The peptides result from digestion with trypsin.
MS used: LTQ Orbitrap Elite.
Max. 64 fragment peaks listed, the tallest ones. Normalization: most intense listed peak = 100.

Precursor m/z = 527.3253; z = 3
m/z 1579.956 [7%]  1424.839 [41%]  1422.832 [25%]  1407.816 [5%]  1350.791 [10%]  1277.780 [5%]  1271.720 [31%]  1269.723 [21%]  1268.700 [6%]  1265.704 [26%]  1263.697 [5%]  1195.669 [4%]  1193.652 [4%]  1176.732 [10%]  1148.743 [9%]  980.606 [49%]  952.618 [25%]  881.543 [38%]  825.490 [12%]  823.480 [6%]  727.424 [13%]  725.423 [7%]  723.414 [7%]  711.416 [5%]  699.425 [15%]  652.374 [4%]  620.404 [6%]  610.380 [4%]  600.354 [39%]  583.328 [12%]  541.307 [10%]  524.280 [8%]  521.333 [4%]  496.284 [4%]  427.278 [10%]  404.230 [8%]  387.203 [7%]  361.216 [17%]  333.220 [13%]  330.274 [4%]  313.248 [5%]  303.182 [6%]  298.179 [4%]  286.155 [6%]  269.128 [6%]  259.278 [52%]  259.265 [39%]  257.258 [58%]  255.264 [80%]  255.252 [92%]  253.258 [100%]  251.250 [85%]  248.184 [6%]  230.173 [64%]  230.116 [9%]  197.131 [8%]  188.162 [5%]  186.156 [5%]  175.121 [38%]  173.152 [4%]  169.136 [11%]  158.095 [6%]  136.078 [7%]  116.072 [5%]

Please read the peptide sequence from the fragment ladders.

Taking the precursor at m/z 527.3253 with its charge of 3+, we get a neutral mass of 1578.954 Da.

y-ion series, C-terminus onward, starting at 19.018 (water plus a proton):
y1 175.121: +156.103 = R
y2 303.182: +128.061 = Q
y3 404.230: +101.048 = T
y5 600.354: +196.124 = a gap consistent with P + V
y6 699.425: +99.071 = V
Last y ion to MH+: 880.54 = an unresolved gap

b-ion series, N-terminus onward, starting at 1.007 (a proton):
b1 361.216: +360.209 = M with the terminal +229.16
b2 524.280: +163.064 = Y
b3 881.543: +357.263 = K(+229.16)
b4 980.606: +99.063 = V
b6 1176.732: +196.126 = a gap consistent with P + V
b7 1277.780: +101.048 = T
Step from the last b ion to MH+ less water: 284.17 = a gap consistent with Q + R

That gives (+229.16)-MYK(+229.16)V<gap 196.126>TQR; these steps do not settle the rest.

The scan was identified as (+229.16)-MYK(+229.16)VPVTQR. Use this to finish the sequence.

- PV: calculated 196.121, observed 196.126
Its calculated mass is 1578.932 Da, and the precursor gives 1578.954.

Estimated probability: 90%
Fragment assignments: intact tag = 230.173; b4 = 980.606; y5 = 600.354; b3 = 881.543; y1 = 175.121; a4 = 952.618; b1 = 361.216; y6 = 699.425; a1 = 333.220; y5-NH3 = 583.328; b6 = 1176.732; a6 = 1148.743; b2 = 524.280; y3 = 404.230; y3-NH3 = 387.203; imm(Y) = 136.078; prec = 1579.956; y2-NH3 = 286.155; y1-NH3 = 158.095; internal YK(+229.16)V = 620.404; y2 = 303.182; b7 = 1277.780; y8^2 = 610.380; a2 = 496.284; internal PVT = 298.179